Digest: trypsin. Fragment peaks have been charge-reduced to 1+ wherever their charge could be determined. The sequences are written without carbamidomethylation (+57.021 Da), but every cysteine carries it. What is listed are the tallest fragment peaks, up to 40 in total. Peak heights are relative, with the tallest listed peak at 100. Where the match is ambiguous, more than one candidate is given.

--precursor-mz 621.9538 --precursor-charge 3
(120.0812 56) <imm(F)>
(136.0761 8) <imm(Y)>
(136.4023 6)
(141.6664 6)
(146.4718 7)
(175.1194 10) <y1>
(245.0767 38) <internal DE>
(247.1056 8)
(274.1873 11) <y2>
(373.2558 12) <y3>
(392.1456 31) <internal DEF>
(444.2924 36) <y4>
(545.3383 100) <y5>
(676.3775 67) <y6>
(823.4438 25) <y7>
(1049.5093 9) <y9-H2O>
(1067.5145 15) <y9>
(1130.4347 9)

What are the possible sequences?
EYDEFIDEFMTAVVR
Estimated probability: 0.99

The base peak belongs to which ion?
What appears at m/z 545.3383 is y5, namely the last 5 residues (TAVVR), charge 1+.

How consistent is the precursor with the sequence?
Theory gives m/z 621.9538; the error is then -0.1 ppm.

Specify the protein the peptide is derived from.
Malic enzyme (LOC113492630, A0A7E5VCH9, Trichoplusia ni), residues 280 to 294.

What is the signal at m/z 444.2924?
The ion at m/z 444.2924 is y4, corresponding to the last 4 residues (AVVR), charge 1+.